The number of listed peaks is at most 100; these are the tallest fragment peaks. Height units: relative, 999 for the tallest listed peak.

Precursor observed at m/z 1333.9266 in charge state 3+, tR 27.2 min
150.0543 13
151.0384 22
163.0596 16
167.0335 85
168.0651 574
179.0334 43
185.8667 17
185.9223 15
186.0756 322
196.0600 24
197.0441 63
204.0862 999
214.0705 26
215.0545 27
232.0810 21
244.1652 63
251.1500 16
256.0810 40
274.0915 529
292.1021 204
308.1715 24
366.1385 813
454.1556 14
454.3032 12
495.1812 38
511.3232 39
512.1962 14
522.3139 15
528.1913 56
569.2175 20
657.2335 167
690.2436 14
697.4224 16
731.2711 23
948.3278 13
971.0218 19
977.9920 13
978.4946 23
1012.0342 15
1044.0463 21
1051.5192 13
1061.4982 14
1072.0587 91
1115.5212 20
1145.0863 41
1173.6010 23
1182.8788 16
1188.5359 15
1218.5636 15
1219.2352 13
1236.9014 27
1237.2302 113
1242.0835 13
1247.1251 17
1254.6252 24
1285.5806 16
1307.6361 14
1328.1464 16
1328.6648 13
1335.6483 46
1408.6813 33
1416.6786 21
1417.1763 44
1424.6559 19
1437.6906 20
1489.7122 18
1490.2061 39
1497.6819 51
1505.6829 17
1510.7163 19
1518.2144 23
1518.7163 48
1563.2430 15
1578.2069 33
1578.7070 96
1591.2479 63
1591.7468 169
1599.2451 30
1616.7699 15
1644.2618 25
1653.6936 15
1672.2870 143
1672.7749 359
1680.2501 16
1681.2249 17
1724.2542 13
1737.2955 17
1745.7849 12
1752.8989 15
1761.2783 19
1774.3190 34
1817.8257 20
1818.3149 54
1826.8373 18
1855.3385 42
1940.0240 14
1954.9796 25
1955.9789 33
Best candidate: not identified
Neutral mass: 3998.758 Da

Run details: Peptides were generated by digestion with trypsin. Dissociation method: HCD.